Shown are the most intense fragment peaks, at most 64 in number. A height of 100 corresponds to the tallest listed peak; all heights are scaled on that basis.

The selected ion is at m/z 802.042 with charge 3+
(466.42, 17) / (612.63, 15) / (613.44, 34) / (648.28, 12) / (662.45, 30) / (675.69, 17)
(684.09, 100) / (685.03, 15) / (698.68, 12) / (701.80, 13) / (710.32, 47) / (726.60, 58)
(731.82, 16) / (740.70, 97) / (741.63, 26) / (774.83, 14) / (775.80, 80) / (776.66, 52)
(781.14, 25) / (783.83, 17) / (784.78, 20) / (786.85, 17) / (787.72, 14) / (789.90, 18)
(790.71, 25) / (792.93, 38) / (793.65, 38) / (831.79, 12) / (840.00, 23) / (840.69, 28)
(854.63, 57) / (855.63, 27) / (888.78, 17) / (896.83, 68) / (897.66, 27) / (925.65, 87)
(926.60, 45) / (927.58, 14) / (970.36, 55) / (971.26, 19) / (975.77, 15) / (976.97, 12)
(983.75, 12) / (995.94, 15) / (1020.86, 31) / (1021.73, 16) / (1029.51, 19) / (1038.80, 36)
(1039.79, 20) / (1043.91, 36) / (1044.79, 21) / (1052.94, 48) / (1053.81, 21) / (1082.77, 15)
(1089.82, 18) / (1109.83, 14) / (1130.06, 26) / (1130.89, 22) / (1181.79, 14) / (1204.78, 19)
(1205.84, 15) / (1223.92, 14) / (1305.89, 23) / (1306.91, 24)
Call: YHPEVDPDEVNALAQLM(+15.99)TW(+31.99)K (85%) or none of these (15%)
Theoretical neutral mass: 2403.1053 Da
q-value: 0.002
Precursor neutral mass: 2403.104 Da
Assigned peaks: 466.42: y3+ | 613.44: y4+ | 854.63: y6+ | 925.65: y7+ | 1038.80: y8+ | 1109.83: y9+ | 1223.92: y10+ | 612.63: y10++ | 1052.94: y18++ | 1082.77: b9+ | 1181.79: b10+ | 684.09: b12++ | 740.70: b13++ | 840.00: b15++ | 896.83: b16++ | 970.36: b17++ | 1020.86: b18++ | 1305.89: y11-NH3+ | 726.60: y5+ or y12++ | 855.63: y6+ M+1 | 926.60: y7+ M+1 | 1039.79: y8+ M+1

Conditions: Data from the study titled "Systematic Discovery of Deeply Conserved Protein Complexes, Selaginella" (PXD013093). Species of origin: Selaginella moellendorffii. Conditions of this sample: run type: fraction series; material: green tissue; extract: native protein extract, size exclusion chromatography; fraction: SEC fraction 06. Digestion was done with trypsin. The mass spectrometer was Orbitrap Fusion Lumos. MS2 resolution: low (0.5 m/z tolerance).